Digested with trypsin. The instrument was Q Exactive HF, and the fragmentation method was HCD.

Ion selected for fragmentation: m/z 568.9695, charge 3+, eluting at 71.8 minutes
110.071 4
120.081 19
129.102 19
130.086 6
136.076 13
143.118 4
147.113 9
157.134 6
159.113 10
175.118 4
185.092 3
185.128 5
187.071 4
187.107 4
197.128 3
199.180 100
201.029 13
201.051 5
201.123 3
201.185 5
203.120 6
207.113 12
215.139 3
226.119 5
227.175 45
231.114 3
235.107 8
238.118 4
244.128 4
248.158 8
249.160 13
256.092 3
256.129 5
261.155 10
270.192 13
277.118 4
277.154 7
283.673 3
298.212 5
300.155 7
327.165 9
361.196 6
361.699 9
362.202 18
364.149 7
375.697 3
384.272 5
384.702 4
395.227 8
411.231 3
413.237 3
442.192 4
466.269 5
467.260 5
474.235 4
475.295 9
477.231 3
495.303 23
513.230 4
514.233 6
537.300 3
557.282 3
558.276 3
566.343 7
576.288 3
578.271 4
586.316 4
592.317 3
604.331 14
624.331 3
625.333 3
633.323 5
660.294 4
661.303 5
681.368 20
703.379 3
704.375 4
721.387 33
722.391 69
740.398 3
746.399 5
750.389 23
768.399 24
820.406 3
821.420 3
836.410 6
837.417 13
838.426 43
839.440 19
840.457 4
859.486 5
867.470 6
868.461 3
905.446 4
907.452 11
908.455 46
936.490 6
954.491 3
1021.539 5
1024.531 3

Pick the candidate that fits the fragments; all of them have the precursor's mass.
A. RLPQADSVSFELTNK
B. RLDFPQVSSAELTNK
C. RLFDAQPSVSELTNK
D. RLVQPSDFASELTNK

Option A. Looking at matched b and y ions, we get 16 for A, 6 for B, 6 for C and 7 for D.

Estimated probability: 99%
Peak identities:
imm. F 120.081
y(1)-H2O 129.102
y(1)-NH3 130.086
y(1) 147.113
b(3)-H2O++ 175.118
y(2)-NH3 244.128
b(4)++ 248.158
y(2) 261.155
b(2) 270.192
b(5)++ 283.673
y(3) 362.202
int SFE 364.149
b(7)-H2O++ 375.697
b(7)++ 384.702
int SFEL 477.231
b(4) 495.303
b(5) 566.343
y(5)-H2O 586.316
y(5) 604.331
b(6) 681.368
b(7)-H2O 750.389
b(7) 768.399
y(7) 838.426
b(8) 867.470
b(9)-H2O 936.490
b(9) 954.491
y(9) 1024.531